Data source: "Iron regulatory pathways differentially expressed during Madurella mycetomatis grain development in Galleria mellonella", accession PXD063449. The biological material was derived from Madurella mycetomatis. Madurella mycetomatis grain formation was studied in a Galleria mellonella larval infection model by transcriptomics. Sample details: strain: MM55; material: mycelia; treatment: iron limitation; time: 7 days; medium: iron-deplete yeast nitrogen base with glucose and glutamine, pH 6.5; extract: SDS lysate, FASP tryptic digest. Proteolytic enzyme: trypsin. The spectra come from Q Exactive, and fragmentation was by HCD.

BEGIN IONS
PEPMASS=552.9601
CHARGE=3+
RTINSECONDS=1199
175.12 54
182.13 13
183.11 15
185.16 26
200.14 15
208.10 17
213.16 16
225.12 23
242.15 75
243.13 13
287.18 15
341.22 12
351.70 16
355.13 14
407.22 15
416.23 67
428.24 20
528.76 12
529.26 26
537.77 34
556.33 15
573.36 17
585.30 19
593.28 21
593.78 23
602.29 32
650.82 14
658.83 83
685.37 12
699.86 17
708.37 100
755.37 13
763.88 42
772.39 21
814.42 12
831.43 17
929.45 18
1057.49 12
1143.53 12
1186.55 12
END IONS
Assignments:
- 175.12: y1 +R
- 573.36: y5
- 287.18: y5²⁺
- 351.70: y6²⁺ +E
- 416.23: y7²⁺ +E
- 537.77: y9²⁺ +QD
- 602.29: y10²⁺ +E
- 658.83: y11²⁺ +L
- 708.37: y12²⁺ +V
- 772.39: y13²⁺ +Q
- 242.15: b2 +IQ
- 341.22: b3 +V
- 428.24: y4-NH3
- 556.33: y5-NH3
- 685.37: y6-NH3
- 814.42: y7-NH3
- 407.22: y7-H2O²⁺
- 929.45: y8-NH3
- 1057.49: y9-NH3
- 528.76: y9-H2O²⁺
- 529.26: y9-NH3²⁺
- 1186.55: y10-NH3
- 593.28: y10-H2O²⁺
- 699.86: y12-NH3²⁺
- 763.88: y13-NH3²⁺
- 225.12: b2-NH3
- 185.16: internal VL-CO
- 213.16: internal VL
- 243.13: internal LE
- 593.78: y10-H2O²⁺+i
Possible peptides: {"IQVLEQDEEKGGRR": 0.99}
Monoisotopic mass: 1655.8591 Da
Error: -0.4 ppm
Explained intensity: 85%
Order not shown by the fragments: Q6-D7, K10-R13